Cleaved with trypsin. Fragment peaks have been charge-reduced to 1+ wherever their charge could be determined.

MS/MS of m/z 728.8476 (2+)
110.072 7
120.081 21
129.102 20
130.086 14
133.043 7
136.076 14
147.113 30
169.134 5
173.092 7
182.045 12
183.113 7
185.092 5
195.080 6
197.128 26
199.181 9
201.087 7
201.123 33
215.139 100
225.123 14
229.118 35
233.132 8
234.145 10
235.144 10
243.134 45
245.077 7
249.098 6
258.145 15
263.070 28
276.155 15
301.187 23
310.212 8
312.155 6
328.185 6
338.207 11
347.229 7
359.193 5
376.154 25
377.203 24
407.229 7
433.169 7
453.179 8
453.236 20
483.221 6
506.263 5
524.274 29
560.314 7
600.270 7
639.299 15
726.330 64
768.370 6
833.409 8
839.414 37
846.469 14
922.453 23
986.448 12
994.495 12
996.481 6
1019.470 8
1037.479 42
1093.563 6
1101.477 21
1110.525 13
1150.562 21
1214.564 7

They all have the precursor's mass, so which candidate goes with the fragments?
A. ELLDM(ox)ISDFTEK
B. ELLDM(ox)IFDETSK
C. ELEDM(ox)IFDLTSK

ELLDM(ox)ISDFTEK, option A. Matched fragment ions of the b and y series: 11 for A, 8 for B and 4 for C.

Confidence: very high, 99%
What each peak is:
215.139  a2
726.330  y6
243.134  b2
1037.479  y9-CH4SO
839.414  y7
229.118  int. LD
201.123  int. IS
147.113  y1
524.274  y4
263.070  int. DM(ox)
376.154  int. LDM(ox)
377.203  y3
922.453  y8-CH4SO
1101.477  y9
1150.562  y10-CH4SO
120.081  immonium F
129.102  y1-H2O
453.236  b4-H2O
639.299  y5
258.145  y2-H2O
276.155  y2
225.123  b2-H2O
130.086  y1-NH3
986.448  y8
338.207  b3-H2O
1214.564  y10
183.113  int. IS-H2O
600.270  b5-H2O
506.263  y4-H2O
359.193  y3-H2O